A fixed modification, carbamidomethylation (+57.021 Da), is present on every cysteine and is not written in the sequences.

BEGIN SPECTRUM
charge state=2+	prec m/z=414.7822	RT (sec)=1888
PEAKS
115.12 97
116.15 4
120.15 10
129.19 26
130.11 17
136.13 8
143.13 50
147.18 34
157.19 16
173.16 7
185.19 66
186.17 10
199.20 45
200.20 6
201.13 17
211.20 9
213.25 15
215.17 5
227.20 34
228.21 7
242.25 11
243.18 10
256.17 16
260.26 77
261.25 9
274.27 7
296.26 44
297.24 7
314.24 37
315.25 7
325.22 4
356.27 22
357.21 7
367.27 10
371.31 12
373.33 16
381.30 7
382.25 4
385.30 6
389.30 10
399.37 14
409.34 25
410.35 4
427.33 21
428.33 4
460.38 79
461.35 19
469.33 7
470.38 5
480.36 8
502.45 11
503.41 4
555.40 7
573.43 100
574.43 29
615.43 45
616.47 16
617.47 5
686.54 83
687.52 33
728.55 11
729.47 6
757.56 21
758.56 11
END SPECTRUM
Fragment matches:
y1	147.18
y2	260.26
y3	373.33
y4	460.38
y5	573.43
y6	686.54
y7	757.56
b2	143.13
b3	256.17
y1-18	129.19
y2-18	242.25
y3-17	356.27
y5-18	555.40
a2	115.12
y3-17 iso1	357.21
y4 iso1	461.35
y5 iso1	574.43
y6 iso1	687.52
y7 iso1	758.56
Possible identities:
1) AALLSIIK, 0.99
Formula: C39H73N9O10
Calculated mass: 827.5480 Da
Precursor mass error: +2.2 ppm
Neutral mass: 827.550 Da

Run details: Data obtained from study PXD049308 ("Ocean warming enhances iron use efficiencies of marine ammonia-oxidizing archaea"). The analysed material came from Nitrosopumilus maritimus SCM1. Sample conditions: strain: SCM1; material: whole cells; medium: trace metal clean medium with 1 mM ammonia. Proteolytic enzyme: trypsin. What were the spectra measured on? Orbitrap Fusion. Fragments were measured at unit resolution, so match them within 0.5 m/z.